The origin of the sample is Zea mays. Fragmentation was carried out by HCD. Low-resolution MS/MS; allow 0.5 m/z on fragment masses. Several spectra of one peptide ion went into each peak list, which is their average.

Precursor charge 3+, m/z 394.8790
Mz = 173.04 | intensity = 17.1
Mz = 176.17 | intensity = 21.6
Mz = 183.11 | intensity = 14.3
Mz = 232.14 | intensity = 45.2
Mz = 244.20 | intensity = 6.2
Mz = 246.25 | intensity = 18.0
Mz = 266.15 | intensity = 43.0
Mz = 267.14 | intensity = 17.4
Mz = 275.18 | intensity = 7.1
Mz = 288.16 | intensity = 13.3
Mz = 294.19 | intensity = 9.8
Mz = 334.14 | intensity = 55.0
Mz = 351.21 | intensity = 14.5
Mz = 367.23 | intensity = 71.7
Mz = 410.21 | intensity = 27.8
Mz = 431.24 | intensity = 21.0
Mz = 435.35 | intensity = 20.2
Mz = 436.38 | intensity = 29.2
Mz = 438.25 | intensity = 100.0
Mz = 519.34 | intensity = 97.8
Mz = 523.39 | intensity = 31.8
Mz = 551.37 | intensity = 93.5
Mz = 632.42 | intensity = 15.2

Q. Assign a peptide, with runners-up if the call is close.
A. ATHGALLADTGR
Reliability: high, 99%

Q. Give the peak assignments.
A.
* 173.04 = b(2)+
* 232.14 = y(2)+
* 367.23 = b(4)+
* 431.24 = y(4)-NH3+
* 438.25 = b(5)+
* 519.34 = y(5)+
* 551.37 = b(6)+
* 632.42 = y(6)+

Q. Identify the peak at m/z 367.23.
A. Peak m/z 367.23 -> b(4)+: the first 4 residues (ATHG), charge 1+.

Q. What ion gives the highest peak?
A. m/z 438.25 is assigned as b(5)+, that is, the first 5 residues (ATHGA), charge 1+.

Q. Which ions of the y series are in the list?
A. y2, y5 and y6.